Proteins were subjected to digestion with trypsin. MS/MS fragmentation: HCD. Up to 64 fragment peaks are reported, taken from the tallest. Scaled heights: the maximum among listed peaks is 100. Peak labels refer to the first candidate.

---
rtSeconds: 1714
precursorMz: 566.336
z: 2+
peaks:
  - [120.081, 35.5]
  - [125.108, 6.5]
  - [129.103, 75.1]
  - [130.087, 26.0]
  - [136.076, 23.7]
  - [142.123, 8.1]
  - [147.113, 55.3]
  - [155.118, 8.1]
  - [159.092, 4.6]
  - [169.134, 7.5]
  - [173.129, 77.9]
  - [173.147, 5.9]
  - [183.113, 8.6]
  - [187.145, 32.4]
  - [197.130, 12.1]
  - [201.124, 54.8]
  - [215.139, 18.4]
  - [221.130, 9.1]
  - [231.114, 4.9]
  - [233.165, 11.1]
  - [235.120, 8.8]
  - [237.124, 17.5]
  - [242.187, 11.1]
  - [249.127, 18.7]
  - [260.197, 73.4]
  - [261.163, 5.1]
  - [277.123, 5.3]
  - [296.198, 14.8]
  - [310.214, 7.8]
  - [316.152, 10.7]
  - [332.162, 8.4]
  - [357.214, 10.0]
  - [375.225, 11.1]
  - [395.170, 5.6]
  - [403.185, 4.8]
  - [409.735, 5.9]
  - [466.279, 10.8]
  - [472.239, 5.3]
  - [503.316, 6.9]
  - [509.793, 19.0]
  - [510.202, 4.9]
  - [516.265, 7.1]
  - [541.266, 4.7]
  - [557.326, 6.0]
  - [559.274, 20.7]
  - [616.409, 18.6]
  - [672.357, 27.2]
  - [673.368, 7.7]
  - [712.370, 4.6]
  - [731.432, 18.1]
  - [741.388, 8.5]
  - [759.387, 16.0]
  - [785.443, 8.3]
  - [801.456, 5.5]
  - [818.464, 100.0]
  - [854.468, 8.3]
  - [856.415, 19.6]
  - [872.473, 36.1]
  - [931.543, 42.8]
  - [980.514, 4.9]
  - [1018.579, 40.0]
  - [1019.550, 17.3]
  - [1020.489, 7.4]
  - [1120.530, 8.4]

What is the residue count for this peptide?
The peptide is 10 residues long.

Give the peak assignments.
147.113 -> y1 +K, 260.197 -> y2 +I, 375.225 -> y3 +D, 503.316 -> y4 +K, 616.409 -> y5 +L, 731.432 -> y6 +D, 818.464 -> y7 +S, 409.735 -> y7^2+, 931.543 -> y8 +I, 466.279 -> y8^2+, 1018.579 -> y9 +S, 509.793 -> y9^2+, 201.124 -> b2 +LS, 516.265 -> b5 +ISD, 872.473 -> b8 +LKD, 129.103 -> y1-H2O, 130.087 -> y1-NH3, 242.187 -> y2-H2O, 357.214 -> y3-H2O, 183.113 -> b2-H2O, 296.198 -> b3-H2O, 854.468 -> b8-H2O, 173.129 -> a2, 557.326 -> precursor-H2O^2+, 316.152 -> internal ISD, 403.185 -> internal SISD, 472.239 -> internal DLKD

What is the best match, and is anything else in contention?
LSISDLKDIK, 0.99